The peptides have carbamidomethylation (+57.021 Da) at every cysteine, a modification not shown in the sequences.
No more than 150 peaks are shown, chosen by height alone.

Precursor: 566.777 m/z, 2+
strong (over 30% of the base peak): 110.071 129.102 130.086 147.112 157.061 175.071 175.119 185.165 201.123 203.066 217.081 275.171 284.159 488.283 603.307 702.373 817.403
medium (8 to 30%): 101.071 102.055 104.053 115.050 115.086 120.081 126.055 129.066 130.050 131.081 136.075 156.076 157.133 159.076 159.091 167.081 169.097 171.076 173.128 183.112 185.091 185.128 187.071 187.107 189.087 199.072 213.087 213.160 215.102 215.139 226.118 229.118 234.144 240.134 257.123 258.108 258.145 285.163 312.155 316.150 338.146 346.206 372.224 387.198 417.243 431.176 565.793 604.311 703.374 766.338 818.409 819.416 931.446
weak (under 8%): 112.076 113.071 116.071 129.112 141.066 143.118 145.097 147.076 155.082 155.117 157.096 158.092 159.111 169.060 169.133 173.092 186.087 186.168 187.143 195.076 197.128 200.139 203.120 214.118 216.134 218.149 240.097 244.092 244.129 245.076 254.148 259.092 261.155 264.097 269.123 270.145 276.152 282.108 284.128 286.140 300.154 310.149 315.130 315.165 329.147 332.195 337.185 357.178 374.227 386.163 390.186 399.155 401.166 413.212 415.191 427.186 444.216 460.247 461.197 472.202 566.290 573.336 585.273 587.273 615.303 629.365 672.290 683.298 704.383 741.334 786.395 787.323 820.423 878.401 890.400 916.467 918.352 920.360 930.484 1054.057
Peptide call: SDIDVN[Deamidated]AAAGAK
Match confidence: 0.99
Mods: deamidation on N6
Formula: C46H77N13O20
Theoretical neutral mass: 1131.5408 Da
Explained intensity: 37%
Source protein: CLIP-associating protein 2 (CLASP2, O75122)
Protein positions: 370-381
Peak annotations: 129.102 y1-18, 130.086 y1-17, 147.112 y1, 175.071 a2, 200.139 y2-18, 201.123 y2-17, 203.066 b2, 214.118 int(AAA), 218.149 y2, 258.108 int(N[Deamidated]AA), 258.145 y3-17, 275.171 y3, 286.140 int(VN[Deamidated]A), 316.150 b3, 329.147 int(N[Deamidated]AAA), 346.206 y4, 357.178 int(VN[Deamidated]AA), 401.166 int(DVN[Deamidated]A), 417.243 y5, 431.176 b4, 488.283 y6, 603.307 y7, 604.311 y7 iso1, 702.373 y8, 703.374 y8 iso1, 704.383 y8 iso2, 817.403 y9, 818.409 y9 iso1, 819.416 y9 iso2, 820.423 y9 iso3, 930.484 y10

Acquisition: The sample derives from Homo sapiens. Conditions of this sample: run type: fraction series; material: post-mortem brain tissue; clinical group: dementia; fraction: ERLIC fraction 14. The proteins underwent trypsin digestion. Fragmentation: HCD.